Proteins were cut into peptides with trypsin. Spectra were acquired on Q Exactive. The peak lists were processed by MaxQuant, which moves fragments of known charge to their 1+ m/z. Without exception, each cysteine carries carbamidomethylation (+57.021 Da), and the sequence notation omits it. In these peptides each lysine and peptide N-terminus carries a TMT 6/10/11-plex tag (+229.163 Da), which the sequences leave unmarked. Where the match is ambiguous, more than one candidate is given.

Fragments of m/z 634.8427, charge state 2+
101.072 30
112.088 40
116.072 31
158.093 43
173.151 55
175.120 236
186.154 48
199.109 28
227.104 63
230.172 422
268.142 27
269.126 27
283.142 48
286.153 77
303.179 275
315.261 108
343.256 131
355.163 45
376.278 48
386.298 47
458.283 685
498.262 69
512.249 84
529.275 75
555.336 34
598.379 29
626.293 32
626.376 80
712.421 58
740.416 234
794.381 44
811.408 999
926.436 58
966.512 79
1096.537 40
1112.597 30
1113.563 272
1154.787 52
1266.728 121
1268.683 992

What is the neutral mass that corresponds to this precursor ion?
M = (m/z − 1.00728) × 2 = 1267.671 Da.

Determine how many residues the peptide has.
9 residues in total.

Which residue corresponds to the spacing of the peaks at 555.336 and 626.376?
The interval measures 71.040 and matches alanine (A), residue mass 71.037.

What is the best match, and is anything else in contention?
LDPANPEQR (0.99)

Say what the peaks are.
- 101.072: imm(Q)
- 112.088: imm(R-NH3)
- 158.093: y1-NH3
- 175.120: y1
- 199.109: int(PE-CO)
- 227.104: int(PE)
- 230.172: intact tag
- 283.142: int(PAN)
- 286.153: y2-NH3
- 303.179: y2
- 315.261: a1
- 343.256: b1
- 355.163: int(PEQ)
- 458.283: b2
- 512.249: y4-NH3
- 529.275: y4
- 555.336: b3
- 598.379: a4
- 626.293: y5-NH3
- 626.376: b4
- 712.421: a5
- 740.416: b5
- 794.381: y7-NH3
- 811.408: y7
- 926.436: y8
- 966.512: b7
- 1268.683: prec

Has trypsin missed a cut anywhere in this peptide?
No site was missed.